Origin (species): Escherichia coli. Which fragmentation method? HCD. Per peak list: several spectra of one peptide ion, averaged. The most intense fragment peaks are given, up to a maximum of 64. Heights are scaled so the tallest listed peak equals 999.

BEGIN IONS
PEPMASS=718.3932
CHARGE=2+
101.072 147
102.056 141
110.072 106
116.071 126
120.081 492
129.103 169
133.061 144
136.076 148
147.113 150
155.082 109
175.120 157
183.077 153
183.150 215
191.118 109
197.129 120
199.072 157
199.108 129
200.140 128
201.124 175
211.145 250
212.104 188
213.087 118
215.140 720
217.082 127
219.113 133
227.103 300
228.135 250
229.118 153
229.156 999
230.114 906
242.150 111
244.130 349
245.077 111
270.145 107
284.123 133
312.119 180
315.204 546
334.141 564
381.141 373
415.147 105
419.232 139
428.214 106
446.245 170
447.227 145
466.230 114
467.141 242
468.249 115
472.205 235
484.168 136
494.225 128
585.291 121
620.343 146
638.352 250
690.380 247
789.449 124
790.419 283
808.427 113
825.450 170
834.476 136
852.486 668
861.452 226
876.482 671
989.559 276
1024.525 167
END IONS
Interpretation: FADLISVSVDTLR
Certainty: 0.99
PTMs: none
Elemental formula: C64H106N16O21
Theoretical neutral mass: 1434.7718 Da
Peak labels:
F immonium 120.08
y1+ 175.12
a2+ 191.12
b2+ 219.11
b3+ 334.14
a4+ 419.23
b4+ 447.23
y6+ 690.38
y7+ 789.45
y8+ 876.48
y9+ 989.56